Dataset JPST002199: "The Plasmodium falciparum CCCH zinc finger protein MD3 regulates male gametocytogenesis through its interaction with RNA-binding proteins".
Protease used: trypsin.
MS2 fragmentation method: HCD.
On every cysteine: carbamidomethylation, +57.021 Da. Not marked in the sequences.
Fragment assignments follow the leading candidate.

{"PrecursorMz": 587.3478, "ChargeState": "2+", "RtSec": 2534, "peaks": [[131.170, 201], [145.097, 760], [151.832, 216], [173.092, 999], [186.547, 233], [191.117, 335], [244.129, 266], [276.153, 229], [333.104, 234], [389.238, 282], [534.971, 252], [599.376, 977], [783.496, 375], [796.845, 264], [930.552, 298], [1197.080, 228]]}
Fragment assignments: y(2) +EK = 276.153 | y(3) +L = 389.238 | y(5) +PL = 599.376 | y(7) +AI = 783.496 | b(2) +TA = 173.092 | b(3) +A = 244.129 | a(2) = 145.097
Leading candidate: TAAFAIPLLEK (99%)
Elemental formula: C56H92N12O15 | Calculated mass: 1172.6805 Da | Precursor mass error: +0.5 ppm | Matched intensity: 63% | Order not fixed by the main ion series: T1-A2, A5-I6, P7-L8, E10-K11